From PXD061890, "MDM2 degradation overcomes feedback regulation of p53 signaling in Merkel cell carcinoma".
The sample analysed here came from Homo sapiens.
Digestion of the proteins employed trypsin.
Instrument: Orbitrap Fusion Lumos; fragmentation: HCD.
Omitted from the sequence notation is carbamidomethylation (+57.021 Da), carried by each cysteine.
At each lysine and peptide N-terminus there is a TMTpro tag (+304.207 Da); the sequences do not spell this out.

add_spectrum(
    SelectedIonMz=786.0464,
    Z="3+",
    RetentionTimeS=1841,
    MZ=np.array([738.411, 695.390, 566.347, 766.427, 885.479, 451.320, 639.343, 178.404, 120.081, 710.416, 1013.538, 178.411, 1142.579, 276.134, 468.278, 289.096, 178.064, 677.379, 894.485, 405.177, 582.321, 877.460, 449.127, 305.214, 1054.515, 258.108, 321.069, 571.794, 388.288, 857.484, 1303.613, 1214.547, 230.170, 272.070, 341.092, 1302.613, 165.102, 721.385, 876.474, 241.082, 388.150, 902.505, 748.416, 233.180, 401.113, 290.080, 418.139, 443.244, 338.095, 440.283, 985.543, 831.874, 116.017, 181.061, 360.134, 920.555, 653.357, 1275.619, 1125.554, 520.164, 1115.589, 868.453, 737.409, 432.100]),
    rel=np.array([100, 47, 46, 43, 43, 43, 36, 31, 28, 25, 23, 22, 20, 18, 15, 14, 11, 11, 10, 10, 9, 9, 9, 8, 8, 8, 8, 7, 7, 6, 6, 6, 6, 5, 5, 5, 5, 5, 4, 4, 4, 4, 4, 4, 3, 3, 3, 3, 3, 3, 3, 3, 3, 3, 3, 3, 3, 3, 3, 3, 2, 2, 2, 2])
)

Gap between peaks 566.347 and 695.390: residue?
Gap 129.043: glutamate (E), residue mass 129.043.

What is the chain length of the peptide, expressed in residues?
Length: 14 residues.

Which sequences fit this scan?
1. YNGVFQECCQAEDK: confident

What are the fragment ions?
m/z 120.081: F immonium
m/z 258.108: internal QE
m/z 272.070: internal EC-H2O
m/z 276.134: internal FQ
m/z 289.096: internal CQ
m/z 290.080: internal EC
m/z 305.214: cleaved tag
m/z 321.069: internal CC
m/z 360.134: internal CQA
m/z 405.177: internal FQE
m/z 418.139: internal QEC
m/z 440.283: a1
m/z 449.127: internal CCQ
m/z 451.320: y1
m/z 468.278: b1
m/z 520.164: internal CCQA
m/z 566.347: y2
m/z 582.321: b2
m/z 639.343: b3
m/z 677.379: y3-H2O
m/z 695.390: y3
m/z 710.416: a4
m/z 721.385: b4-NH3
m/z 738.411: b4
m/z 748.416: y4-H2O
m/z 766.427: y4
m/z 857.484: a5
m/z 868.453: b5-NH3
m/z 876.474: y5-H2O
m/z 877.460: y5-NH3
m/z 885.479: b5
m/z 894.485: y5
m/z 985.543: a6
m/z 1013.538: b6
m/z 1054.515: y6
m/z 1125.554: b7-NH3
m/z 1142.579: b7
m/z 1214.547: y7
m/z 1302.613: b8
m/z 1303.613: b8 iso1

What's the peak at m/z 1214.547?
The signal at m/z 1214.547 is annotated y7: the last 7 residues (CCQAEDK), charge 1+.

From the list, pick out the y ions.
y1, y2, y3, y4, y5, y6 and y7.